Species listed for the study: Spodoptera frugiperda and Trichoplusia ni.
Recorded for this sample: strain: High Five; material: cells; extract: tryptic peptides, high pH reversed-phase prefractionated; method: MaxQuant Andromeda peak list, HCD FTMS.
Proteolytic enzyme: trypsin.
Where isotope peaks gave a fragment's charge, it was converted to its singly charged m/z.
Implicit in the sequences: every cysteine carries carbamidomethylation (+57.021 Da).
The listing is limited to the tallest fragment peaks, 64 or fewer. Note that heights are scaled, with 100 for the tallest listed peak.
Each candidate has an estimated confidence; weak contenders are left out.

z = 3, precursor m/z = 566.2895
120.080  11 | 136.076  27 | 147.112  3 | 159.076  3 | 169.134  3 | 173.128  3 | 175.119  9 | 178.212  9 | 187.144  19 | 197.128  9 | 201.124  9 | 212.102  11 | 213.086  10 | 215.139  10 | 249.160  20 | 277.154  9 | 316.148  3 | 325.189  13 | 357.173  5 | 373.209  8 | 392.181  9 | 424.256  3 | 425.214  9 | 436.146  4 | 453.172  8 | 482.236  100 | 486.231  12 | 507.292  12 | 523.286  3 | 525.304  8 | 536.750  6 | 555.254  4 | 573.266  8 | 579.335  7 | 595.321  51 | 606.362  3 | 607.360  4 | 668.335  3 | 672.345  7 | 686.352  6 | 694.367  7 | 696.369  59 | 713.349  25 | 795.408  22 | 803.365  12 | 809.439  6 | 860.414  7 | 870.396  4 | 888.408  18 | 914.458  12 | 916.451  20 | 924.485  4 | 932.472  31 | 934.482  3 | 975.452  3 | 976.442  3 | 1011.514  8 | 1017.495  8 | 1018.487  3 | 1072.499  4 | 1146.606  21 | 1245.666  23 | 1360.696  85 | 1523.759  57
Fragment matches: y1 +R 175.119 | y3 +YS 425.214 | y4 +G 482.236 | y5 +L 595.321 | y6 +T 696.369 | y8 +DI 924.485 | y9 +S 1011.514 | b2 +AS 159.076 | b5 +AQQ 486.231 | b6 +S 573.266 | b7 +L 686.352 | b9 +SD 888.408 | b3-H2O 212.102 | b6-H2O 555.254 | b7-H2O 668.335 | b9-H2O 870.396 | a9 860.414 | internal LSD 316.148 | imm(Y) 136.076
Best candidate: ASAQQSLSDITLGYSR 99%
PTMs: none
Calculated mass: 1695.8428 Da
Precursor error: +2.3 ppm
Explained intensity: 38%
Bond coverage: 11 of 15
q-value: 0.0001
Precursor neutral mass: 1695.847 Da